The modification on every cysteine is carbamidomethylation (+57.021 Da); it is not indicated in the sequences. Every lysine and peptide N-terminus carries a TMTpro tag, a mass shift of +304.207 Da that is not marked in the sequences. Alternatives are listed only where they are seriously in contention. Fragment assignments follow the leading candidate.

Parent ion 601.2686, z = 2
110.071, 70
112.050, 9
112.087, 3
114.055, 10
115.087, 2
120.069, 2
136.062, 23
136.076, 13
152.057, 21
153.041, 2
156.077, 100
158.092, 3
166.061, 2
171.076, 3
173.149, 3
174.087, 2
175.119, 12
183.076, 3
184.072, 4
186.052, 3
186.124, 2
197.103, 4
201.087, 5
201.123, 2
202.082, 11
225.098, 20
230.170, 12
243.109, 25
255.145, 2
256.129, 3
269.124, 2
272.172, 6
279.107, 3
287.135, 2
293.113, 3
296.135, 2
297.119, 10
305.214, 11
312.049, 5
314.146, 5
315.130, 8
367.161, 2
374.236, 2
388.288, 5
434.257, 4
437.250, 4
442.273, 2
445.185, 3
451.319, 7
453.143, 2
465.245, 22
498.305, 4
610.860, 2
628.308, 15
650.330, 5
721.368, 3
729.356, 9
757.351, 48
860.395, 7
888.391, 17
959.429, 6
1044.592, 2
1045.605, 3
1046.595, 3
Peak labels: 156.077 is y1; 243.109 is y2; 314.146 is y3; 445.185 is y4; 465.245 is b1; 628.308 is b2; 757.351 is b3; 888.391 is b4; 959.429 is b5; 225.098 is y2-H2O; 296.135 is y3-H2O; 437.250 is a1; 729.356 is a3; 860.395 is a4; 293.113 is internal YE; 110.071 is imm. H; 136.076 is imm. Y; 305.214 is cleaved tag
Top candidate: CYEMASH
Probability: 99%
Modified residues: only the fixed ones
Calculated monoisotopic mass: 1200.5228 Da
Cleavages seen: 6 of 6
Taxon: Homo sapiens
Precursor neutral mass: 1200.523 Da
Order taken from the database: none

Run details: Biological source: Homo sapiens. The proteins underwent trypsin digestion. Spectra were recorded on Orbitrap Exploris 480 using HCD fragmentation.